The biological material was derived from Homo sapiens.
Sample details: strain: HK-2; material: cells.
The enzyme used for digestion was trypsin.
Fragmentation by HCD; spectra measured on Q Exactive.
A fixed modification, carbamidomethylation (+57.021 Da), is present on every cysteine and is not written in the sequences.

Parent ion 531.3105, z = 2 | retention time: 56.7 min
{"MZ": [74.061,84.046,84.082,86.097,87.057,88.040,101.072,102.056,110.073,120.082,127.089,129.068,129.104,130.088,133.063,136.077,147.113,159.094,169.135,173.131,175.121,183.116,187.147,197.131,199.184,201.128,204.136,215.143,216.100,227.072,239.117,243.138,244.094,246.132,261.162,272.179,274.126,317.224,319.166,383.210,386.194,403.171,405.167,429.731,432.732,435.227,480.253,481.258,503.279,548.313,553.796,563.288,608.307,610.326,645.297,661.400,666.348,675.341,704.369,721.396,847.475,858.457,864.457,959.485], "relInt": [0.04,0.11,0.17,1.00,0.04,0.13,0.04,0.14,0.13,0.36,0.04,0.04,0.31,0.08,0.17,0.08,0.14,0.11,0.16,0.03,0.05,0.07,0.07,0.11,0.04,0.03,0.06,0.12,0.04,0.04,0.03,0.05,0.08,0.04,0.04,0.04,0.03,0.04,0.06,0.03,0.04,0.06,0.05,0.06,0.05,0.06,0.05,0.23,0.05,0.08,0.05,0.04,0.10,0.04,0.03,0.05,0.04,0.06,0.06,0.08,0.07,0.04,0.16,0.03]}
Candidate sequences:
1. LTWILSSNK (prob. 99%)
Formula: C49H80N12O14; Precursor error: +13.9 ppm; Intensity explained: 42%; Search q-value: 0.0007; Protein: LEM domain-containing protein 2 (LEMD2, Q8NC56); Measured neutral mass: 1060.606 Da; Residues whose order the peaks leave open: L1-T2
Peak labels: 147.113 y1+; 261.162 y2+; 435.227 y4+; 548.313 y5+; 661.400 y6+; 847.475 y7+; 215.143 b2+; 129.104 y1-H2O+; 130.088 y1-NH3+; 197.131 b2-H2O+; 383.210 b3-H2O+; 187.147 a2+; 74.061 T immonium; 84.082 K-NH3 immonium; 86.097 L/I immonium; 87.057 N immonium; 159.094 W immonium